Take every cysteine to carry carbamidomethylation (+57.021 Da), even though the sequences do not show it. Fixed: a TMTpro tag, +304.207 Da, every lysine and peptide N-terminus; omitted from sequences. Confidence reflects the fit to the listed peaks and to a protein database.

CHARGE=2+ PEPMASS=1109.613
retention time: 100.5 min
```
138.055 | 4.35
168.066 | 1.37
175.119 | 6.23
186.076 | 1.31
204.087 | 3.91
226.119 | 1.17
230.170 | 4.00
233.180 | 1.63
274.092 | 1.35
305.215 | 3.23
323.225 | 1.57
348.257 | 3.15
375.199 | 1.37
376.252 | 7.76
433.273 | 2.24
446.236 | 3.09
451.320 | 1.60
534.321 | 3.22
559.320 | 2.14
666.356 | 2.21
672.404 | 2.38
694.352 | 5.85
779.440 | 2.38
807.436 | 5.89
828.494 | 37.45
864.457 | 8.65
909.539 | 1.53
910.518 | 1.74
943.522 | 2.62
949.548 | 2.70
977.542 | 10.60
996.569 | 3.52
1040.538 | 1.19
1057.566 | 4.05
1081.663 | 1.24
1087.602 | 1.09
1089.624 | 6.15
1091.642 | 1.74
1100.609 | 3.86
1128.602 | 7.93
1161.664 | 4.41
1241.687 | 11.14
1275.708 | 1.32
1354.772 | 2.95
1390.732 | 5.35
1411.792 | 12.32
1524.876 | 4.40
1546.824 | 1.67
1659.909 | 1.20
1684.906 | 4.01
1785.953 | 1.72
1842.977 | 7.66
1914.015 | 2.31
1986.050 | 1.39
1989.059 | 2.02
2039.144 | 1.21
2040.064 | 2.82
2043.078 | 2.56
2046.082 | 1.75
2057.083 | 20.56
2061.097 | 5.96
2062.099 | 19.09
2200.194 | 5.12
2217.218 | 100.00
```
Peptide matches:
#1 AGTCLGILANDGVLLAAER (99%)
Modified residues: only the fixed ones; Monoisotopic mass: 2217.2112 Da; Cleavages seen: 16 of 18; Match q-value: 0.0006; Source protein: Proteasome subunit alpha type-4 (Psma4, P21670); Organism: Rattus norvegicus; Observed mass: 2217.211 Da; Specificity: one end was not made by the enzyme; Order not fixed by the main ion series: G12-V13, A17-E18
Fragment matches:
* 175.119 = y1
* 375.199 = y3
* 446.236 = y4
* 559.320 = y5
* 672.404 = y6
* 828.494 = y8
* 943.522 = y9
* 1057.566 = y10
* 1128.602 = y11
* 1241.687 = y12
* 1354.772 = y13
* 1411.792 = y14
* 1524.876 = y15
* 1684.906 = y16
* 1785.953 = y17
* 1842.977 = y18
* 376.252 = b1
* 433.273 = b2
* 534.321 = b3
* 694.352 = b4
* 807.436 = b5
* 864.457 = b6
* 977.542 = b7
* 1161.664 = b9
* 1275.708 = b10
* 1390.732 = b11
* 1546.824 = b13
* 1659.909 = b14
* 1040.538 = y10-17
* 348.257 = a1
* 666.356 = a4
* 779.440 = a5
* 949.548 = a7
* 1100.609 = p-18^2
* 305.215 = whole tag

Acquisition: The sample is from Rattus norvegicus. The digestion used trypsin. Instrument | Q Exactive HF.